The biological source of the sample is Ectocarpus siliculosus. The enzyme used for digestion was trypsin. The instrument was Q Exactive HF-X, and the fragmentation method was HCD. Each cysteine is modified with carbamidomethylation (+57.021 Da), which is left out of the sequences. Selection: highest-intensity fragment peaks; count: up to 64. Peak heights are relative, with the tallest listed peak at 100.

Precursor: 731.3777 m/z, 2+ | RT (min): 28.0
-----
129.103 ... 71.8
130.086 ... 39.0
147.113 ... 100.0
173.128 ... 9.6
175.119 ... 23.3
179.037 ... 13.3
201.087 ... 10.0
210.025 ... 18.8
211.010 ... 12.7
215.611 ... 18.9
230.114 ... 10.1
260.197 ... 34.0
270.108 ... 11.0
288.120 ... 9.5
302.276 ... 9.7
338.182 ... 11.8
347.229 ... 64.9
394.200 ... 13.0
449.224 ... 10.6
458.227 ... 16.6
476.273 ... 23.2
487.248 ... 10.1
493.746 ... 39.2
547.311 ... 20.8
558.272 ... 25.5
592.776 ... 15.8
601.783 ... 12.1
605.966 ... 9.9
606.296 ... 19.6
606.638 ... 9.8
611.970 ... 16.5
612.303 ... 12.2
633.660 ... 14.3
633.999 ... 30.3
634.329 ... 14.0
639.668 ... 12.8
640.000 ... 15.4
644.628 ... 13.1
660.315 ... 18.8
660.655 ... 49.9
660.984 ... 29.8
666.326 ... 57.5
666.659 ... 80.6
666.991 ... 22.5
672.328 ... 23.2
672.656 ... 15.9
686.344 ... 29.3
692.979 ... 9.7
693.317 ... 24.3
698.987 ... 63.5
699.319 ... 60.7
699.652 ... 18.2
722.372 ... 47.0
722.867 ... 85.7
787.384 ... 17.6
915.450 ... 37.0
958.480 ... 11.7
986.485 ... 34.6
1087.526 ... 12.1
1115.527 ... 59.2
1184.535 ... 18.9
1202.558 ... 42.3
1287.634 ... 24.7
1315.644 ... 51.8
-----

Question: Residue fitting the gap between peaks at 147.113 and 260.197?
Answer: A difference of 113.084 is observed; it matches leucine or isoleucine (L/I), residue mass 113.084.

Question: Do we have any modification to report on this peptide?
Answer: No modification to report.

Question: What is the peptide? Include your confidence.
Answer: RGLCAQTQAESLK
ID confidence: almost certain, 99%

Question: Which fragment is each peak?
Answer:
  129.103 y1-18
  130.086 y1-17
  147.113 y1
  201.087 int. AE
  230.114 int. QT
  260.197 y2
  270.108 int. AES-18
  288.120 int. AES
  347.229 y3
  394.200 b7^2
  449.224 b8-18^2
  458.227 b8^2
  476.273 y4
  487.248 b4
  493.746 b9^2
  547.311 y5
  592.776 b11-18^2
  601.783 b11^2
  686.344 b6
  722.372 prec-18^2
  722.867 prec-17^2
  787.384 b7
  915.450 b8
  958.480 y9-17
  986.485 b9
  1087.526 a10
  1115.527 b10
  1202.558 b11
  1287.634 y12-18
  1315.644 b12

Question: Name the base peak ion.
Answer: At m/z 147.113 the ion is y1, which denotes the last residue (K), charge 1+.

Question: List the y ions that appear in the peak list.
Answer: y1, y2, y3, y4 and y5.

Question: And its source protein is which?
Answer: 40S ribosomal protein S3 (Esi_0073_0071, D7G6B0), residues 90 to 102.

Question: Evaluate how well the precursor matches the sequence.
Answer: Calculated m/z 731.3776 implies an error of +0.2 ppm.